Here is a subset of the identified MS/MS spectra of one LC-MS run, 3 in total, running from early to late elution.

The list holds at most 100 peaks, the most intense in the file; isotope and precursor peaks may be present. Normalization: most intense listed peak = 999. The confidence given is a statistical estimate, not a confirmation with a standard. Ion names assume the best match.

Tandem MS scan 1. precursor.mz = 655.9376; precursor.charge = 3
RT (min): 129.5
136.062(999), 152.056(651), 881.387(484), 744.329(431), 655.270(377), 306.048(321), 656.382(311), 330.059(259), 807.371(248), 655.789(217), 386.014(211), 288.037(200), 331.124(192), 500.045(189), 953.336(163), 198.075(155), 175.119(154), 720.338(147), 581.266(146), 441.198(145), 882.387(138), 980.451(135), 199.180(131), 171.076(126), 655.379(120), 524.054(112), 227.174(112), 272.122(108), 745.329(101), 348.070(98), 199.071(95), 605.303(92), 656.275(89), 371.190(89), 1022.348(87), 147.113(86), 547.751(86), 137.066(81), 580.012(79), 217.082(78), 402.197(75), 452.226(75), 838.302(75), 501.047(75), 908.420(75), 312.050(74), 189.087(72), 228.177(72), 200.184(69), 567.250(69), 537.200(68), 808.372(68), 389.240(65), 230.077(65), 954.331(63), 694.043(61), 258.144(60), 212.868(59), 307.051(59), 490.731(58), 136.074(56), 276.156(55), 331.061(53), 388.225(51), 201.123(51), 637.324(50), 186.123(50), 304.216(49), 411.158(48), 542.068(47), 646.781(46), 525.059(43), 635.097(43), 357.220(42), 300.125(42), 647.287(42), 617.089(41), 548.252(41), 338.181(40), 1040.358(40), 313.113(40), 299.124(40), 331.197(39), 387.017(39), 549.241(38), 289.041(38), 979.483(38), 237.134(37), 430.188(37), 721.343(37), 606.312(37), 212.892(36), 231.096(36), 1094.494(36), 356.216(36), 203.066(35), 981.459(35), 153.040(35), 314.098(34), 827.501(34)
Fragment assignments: 147.113 is y1 +K, 276.156 is y2 +E, 389.240 is y3 +L, 605.303 is y5 +SE, 720.338 is y6 +D, 807.371 is y7 +S, 908.420 is y8 +T, 217.082 is b2 +ES, 331.124 is b4 +GG, 258.144 is y2-H2O, 199.071 is b2-H2O, 313.113 is b4-H2O, 537.200 is b6-H2O, 838.302 is b8-H2O, 953.336 is b9-H2O, 1040.358 is b10-H2O, 189.087 is a2, 721.343 is y6 iso1, 808.372 is y7 iso1, 954.331 is b9-H2O iso1
Potential peptides: {"ESGGSHWDDSTSDSELEK": "99%"}
PTMs: none
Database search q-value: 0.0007

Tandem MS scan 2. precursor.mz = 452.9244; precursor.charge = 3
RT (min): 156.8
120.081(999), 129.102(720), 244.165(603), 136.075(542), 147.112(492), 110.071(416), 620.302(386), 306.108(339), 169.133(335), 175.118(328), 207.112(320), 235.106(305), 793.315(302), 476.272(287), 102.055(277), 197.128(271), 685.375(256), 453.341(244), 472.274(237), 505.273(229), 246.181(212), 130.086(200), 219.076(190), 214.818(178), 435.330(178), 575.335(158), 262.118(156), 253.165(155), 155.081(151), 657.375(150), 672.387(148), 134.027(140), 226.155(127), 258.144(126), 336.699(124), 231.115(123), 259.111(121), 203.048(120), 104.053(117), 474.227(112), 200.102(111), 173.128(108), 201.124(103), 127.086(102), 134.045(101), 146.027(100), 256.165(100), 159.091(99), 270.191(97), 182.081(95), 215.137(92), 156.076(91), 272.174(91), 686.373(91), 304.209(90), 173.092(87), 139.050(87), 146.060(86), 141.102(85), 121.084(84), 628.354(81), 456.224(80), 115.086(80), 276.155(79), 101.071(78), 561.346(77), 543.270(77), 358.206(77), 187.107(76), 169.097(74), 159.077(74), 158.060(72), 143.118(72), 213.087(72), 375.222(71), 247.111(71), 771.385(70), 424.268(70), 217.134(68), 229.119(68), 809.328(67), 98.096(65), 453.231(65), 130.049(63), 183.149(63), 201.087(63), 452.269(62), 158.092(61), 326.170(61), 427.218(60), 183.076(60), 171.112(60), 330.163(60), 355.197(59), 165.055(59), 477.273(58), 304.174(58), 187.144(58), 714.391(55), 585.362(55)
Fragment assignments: 147.112 is y1 +K, 246.181 is y2 +V, 375.222 is y3 +E, 476.272 is y4 +T, 575.335 is y5 +V, 672.387 is y6 +P, 336.699 is y6 2+, 270.191 is b2 +LR, 424.268 is b4 +PG, 628.354 is b6 +FG, 685.375 is b7 +G, 129.102 is y1-H2O, 130.086 is y1-NH3, 253.165 is b2-NH3, 127.086 is b2-NH3 2+, 175.118 is b3-H2O 2+, 262.118 is internal GFG, 330.163 is internal VTE, 355.197 is internal GPVT, 427.218 is internal PVTE, 102.055 is immonium E, 120.081 is immonium F, 121.084 is immonium F iso1, 477.273 is y4 iso1, 686.373 is b7 iso1
Potential peptides: {"LRPGFGGPVTEVK": "99%"}
PTMs: none
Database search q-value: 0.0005

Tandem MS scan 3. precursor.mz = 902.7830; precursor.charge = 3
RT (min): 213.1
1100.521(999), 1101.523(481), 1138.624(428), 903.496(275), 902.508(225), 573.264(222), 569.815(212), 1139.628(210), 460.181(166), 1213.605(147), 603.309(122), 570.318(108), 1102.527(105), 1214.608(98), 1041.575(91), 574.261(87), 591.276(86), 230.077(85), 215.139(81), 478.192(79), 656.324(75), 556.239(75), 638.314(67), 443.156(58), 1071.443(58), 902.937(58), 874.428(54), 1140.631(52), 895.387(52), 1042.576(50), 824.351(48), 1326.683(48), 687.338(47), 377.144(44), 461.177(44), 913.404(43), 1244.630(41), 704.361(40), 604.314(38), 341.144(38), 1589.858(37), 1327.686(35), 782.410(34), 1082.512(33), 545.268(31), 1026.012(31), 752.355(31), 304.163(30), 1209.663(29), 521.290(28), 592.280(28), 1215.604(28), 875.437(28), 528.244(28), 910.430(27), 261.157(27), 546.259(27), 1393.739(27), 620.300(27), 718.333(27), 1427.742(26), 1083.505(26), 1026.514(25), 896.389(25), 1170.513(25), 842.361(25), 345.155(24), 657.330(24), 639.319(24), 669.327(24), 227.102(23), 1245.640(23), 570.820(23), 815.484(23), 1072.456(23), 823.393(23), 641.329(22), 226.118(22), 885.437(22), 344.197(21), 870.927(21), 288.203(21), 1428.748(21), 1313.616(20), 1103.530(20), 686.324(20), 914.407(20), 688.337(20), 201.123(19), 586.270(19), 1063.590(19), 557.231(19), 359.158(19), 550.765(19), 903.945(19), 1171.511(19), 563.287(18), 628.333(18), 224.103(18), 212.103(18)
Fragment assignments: 288.203 is y2 +LR, 815.484 is y6, 1041.575 is y8 +PE, 521.290 is y8 2+, 1138.624 is y9 +P, 569.815 is y9 2+, 1209.663 is y10 +A, 1393.739 is y12 +PS, 1026.012 is y20 2+, 359.158 is b4, 656.324 is b7 +PSL, 1082.512 is b12, 212.103 is b3-H2O, 341.144 is b4-H2O, 638.314 is b7-H2O, 628.333 is a7, 570.318 is y9 2+ iso1, 570.820 is y9 2+ iso2, 639.319 is b7-H2O iso1, 657.330 is b7 iso1, 1026.514 is y20 2+ iso1, 1042.576 is y8 iso1, 1139.628 is y9 iso1, 1140.631 is y9 iso2
Potential peptides: {"AGTEPSLPQGGSSSGPSAPPEEIWVLR": "90%"}
PTMs: none
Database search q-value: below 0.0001

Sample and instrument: The study's record names Callithrix jacchus and Mus musculus. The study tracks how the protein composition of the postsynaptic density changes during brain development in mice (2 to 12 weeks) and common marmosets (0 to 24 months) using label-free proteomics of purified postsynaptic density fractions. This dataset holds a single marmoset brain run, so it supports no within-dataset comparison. Postsynaptic density purified by differential and sucrose gradient centrifugation; reduction, carboxymethylation, desalting, trypsin digestion; nano-LC C18 250 min gradient on Q Exactive HF-X, positive mode, top-10 data-dependent acquisition, label-free quantification. The proteins were cleaved with trypsin. Precursors were fragmented using HCD; instrument: Q Exactive HF-X.